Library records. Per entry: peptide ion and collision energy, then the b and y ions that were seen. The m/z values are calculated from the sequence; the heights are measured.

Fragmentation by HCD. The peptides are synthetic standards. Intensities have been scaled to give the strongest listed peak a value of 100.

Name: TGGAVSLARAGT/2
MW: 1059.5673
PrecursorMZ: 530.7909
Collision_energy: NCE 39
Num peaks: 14
120.066 4 y1
159.076 32 b2
216.098 100 b3
287.135 42 b4
386.203 3 b5
404.225 6 y4
475.262 18 y5
588.346 16 y6
657.357 3 b8
675.378 69 y7
774.447 24 y8
845.484 4 y9
902.505 8 y10
959.527 4 y11

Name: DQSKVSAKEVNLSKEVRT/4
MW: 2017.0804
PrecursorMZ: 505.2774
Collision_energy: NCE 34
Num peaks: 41
120.066 14 y1
244.093 91 b2
276.167 16 y2
316.690 30 y5++
323.164 2 b6++
331.125 11 b3
360.206 25 y6++
375.235 75 y3
396.207 3 b11+++
416.748 14 y7++
422.730 2 b8++
434.917 15 y11+++
458.596 10 y12+++
459.220 4 b4
473.769 25 y8++
487.251 10 b9++
487.607 25 y13+++
504.278 100 y4
520.630 27 y14+++
523.304 27 y9++
536.785 4 b10++
558.288 9 b5
563.328 15 y15+++
587.825 44 y10++
592.339 73 y16+++
593.807 11 b11++
632.373 46 y5
635.025 2 y17+++
645.320 4 b6
650.349 3 b12++
651.872 25 y11++
687.391 13 y12++
693.865 1 b13++
716.357 4 b7
719.405 46 y6
730.907 37 y13++
780.441 32 y14++
832.489 8 y7
844.452 1 b8
946.532 11 y8
1045.600 2 y9

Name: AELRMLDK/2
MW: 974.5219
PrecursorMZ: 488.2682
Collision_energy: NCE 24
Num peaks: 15
147.113 55 y1
201.087 22 b2
262.140 30 y2
314.171 1 b3
375.224 4 y3
388.228 96 y6++
415.215 3 b7++
452.750 16 y7++
506.264 4 y4
601.313 8 b5
662.365 8 y5
714.397 35 b6
775.449 22 y6
829.424 100 b7
904.492 3 y7

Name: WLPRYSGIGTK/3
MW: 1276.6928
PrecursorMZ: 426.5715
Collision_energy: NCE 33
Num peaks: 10
147.113 29 y1
248.160 12 y2
300.171 4 b2
305.182 17 y3
418.266 1 y4
441.246 2 y8++
475.287 2 y5
489.772 100 y9++
546.314 31 y10++
725.383 3 y7

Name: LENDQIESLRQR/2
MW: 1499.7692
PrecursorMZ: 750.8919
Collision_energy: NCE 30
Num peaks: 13
175.119 18 y1
243.134 11 b2
303.178 4 y2
472.204 3 b4
515.294 100 y8++
572.807 4 y9++
600.262 4 b5
629.829 47 y10++
659.395 12 y5
694.350 4 y11++
788.437 3 y6
1198.606 3 b10
1326.665 5 b11